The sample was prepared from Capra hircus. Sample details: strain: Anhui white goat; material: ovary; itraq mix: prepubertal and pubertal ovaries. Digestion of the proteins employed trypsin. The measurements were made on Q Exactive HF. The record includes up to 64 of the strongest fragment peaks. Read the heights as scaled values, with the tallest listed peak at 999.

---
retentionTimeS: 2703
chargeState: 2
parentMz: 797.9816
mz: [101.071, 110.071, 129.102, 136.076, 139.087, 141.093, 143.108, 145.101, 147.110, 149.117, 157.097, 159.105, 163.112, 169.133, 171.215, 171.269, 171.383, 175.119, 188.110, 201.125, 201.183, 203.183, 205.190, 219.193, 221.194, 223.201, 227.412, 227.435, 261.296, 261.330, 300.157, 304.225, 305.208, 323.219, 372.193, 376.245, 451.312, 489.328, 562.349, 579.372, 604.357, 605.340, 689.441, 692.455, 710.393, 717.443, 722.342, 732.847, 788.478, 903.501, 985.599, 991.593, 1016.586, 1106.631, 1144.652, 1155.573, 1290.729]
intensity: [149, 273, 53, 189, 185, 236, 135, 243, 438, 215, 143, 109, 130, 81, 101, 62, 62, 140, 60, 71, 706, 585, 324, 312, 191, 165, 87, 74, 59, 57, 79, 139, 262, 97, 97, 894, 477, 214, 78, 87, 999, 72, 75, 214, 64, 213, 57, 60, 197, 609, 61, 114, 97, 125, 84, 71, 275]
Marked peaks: {"imm. Q": 101.071, "tag ion": 305.208, "b1": 376.245, "y1": 451.312, "b2": 489.328, "y2-NH3": 562.349, "y2": 579.372, "b3": 604.357, "a4": 689.441, "y3": 692.455, "b4": 717.443, "b5": 788.478, "b6": 903.501, "y6": 991.593, "b7": 1016.586, "y7": 1106.631, "b8": 1144.652}
Call: [iTRAQ8plex]-ALDLADLQK[iTRAQ8plex]
Estimated probability: 99%
PTMs: an iTRAQ 8-plex tag on the N-terminus and an iTRAQ 8-plex tag on K9; Chemical formula: C57[13C]14H123N17[15N]2O21; Calculated mass: 1593.9551 Da; Mass error: -4.1 ppm; Intensity explained: 43%; Bonds covered: 8 of 8; Precursor neutral mass: 1593.949 Da; Order taken from the database: none